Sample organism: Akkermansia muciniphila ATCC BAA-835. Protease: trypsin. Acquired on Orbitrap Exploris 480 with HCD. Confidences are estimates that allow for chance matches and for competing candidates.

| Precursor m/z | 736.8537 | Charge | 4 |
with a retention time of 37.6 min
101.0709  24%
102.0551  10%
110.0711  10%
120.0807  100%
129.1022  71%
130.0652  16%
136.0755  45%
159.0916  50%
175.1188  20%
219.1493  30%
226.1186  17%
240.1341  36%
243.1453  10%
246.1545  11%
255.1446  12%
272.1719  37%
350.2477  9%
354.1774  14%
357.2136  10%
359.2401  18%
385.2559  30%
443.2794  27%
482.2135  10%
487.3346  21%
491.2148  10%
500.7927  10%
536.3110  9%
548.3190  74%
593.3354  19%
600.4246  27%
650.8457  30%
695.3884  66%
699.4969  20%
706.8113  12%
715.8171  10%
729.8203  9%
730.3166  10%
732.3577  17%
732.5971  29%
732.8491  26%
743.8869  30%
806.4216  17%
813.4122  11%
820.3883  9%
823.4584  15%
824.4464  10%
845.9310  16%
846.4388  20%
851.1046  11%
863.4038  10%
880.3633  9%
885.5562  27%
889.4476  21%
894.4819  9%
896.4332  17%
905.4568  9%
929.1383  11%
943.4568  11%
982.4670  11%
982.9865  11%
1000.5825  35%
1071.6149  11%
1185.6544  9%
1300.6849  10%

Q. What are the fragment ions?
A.
102.06 → a1
110.07 → Imm-H
120.08 → Imm-F
159.09 → Imm-W
175.12 → y1
240.13 → b2-H2O
246.15 → y2
350.25 → y6 2+
357.21 → b3
359.24 → y3
443.28 → y8 2+
482.21 → b8-H2O 2+
487.33 → y4
491.21 → b8 2+
500.79 → y9 2+
536.31 → y10 2+
593.34 → y11 2+
600.42 → y5
650.85 → y12 2+
699.50 → y6
729.82 → b12 2+
730.32 → b12 2+ iso1
732.36 → prec-H2O 4+
732.60 → prec-NH3 4+
732.85 → prec-NH3 4+ iso1
743.89 → y13 2+
820.39 → y21 3+
845.93 → y15 2+
846.44 → y15 2+ iso1
863.40 → y22 3+
880.36 → b14 2+
885.56 → y8
889.45 → y16 2+
896.43 → y23 3+
1000.58 → y9
1071.61 → y10
1185.65 → y11
1300.68 → y12

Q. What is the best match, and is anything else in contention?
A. EKVENEHDWSGFWDNADGEVLKLAR 99%
Likely co-fragmented peptide: FVNKGWNESELNRFYKAPQQLYAAQFYIPR (5+), giving y2 272.17, y3 385.26, y4 548.32, y5 695.39, y7 894.48